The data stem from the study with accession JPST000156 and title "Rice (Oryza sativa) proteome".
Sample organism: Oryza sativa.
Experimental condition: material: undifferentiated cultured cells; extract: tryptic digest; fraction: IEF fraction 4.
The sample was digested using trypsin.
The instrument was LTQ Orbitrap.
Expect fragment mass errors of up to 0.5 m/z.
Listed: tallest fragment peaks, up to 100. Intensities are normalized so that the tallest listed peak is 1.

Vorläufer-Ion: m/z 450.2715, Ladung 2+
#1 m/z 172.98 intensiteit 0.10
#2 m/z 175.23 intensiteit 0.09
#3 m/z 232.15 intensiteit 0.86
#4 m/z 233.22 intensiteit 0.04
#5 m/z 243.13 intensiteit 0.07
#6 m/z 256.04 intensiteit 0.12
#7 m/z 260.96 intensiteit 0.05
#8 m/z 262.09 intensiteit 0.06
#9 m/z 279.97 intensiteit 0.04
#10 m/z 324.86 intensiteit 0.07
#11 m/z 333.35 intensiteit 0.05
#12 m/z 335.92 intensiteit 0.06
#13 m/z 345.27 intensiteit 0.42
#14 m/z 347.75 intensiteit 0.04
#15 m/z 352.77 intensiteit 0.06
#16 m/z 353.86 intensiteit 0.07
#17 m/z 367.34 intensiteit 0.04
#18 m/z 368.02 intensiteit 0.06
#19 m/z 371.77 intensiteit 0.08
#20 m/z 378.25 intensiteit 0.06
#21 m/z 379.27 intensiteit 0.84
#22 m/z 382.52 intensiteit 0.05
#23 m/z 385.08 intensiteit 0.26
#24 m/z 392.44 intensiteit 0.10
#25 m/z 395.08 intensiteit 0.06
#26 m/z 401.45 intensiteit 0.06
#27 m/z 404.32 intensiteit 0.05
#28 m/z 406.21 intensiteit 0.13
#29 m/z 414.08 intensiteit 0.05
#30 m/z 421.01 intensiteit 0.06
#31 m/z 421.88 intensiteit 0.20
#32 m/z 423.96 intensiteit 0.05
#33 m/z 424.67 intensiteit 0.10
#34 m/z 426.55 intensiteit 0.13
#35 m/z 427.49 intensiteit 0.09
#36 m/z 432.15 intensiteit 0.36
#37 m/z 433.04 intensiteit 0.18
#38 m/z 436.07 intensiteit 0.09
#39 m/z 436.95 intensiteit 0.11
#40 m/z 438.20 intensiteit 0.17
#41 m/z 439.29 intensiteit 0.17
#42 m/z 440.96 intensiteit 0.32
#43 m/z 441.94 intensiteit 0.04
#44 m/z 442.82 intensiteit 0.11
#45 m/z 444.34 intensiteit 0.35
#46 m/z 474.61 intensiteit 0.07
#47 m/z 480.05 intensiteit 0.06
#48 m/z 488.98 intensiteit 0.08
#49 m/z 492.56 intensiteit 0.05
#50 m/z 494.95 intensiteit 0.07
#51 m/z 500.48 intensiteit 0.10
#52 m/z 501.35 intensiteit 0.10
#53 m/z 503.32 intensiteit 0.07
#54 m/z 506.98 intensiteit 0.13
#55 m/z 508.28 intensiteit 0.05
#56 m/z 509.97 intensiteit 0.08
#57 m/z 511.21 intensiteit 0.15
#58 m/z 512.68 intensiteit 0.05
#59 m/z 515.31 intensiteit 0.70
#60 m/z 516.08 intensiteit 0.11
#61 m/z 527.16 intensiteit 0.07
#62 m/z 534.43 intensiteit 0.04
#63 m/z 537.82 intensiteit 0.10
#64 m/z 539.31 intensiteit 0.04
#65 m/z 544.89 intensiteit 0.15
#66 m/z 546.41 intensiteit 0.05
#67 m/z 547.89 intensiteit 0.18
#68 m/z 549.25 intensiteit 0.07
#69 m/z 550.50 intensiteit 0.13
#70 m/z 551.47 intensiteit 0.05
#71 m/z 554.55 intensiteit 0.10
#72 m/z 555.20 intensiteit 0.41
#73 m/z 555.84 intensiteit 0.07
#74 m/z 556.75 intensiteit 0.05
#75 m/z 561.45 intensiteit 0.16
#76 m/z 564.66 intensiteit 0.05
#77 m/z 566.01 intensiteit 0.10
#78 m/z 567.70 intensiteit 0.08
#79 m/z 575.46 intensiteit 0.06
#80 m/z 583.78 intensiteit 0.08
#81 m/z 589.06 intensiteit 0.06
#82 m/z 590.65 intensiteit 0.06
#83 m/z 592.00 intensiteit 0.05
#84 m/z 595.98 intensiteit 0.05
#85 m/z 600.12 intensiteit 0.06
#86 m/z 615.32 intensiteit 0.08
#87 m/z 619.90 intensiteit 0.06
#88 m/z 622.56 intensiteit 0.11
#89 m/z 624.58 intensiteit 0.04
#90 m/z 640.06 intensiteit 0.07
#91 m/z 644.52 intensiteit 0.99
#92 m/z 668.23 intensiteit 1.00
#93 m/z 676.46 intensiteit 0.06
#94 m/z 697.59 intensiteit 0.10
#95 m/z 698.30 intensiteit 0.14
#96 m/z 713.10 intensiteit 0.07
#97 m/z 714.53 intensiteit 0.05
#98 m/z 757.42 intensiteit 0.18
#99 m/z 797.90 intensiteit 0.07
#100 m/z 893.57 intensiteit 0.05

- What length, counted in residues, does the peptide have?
  The peptide is 9 residues long.

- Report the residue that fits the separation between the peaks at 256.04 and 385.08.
  It works out to 129.04, which fits glutamate (E) (residue mass 129.04).

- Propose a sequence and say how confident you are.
  AAIEAVLGR (confident)

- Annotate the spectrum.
  175.23 y1
232.15 y2
256.04 b3
345.27 y3
379.27 y7(2+)
385.08 b4
438.20 b5-H2O
440.96 precursor-H2O(2+)
444.34 y4
515.31 y5
555.20 b6
644.52 y6
668.23 b7
757.42 y7

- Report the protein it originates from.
  Pentatricopeptide, putative, expressed (LOC_Os11g24570, Q53NS3), residues 608 to 616; it is shared, with other genes numbering 2.

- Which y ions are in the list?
  y1, y2, y3, y4, y5, y6 and y7.

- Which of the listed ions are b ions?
  b3, b4, b6 and b7.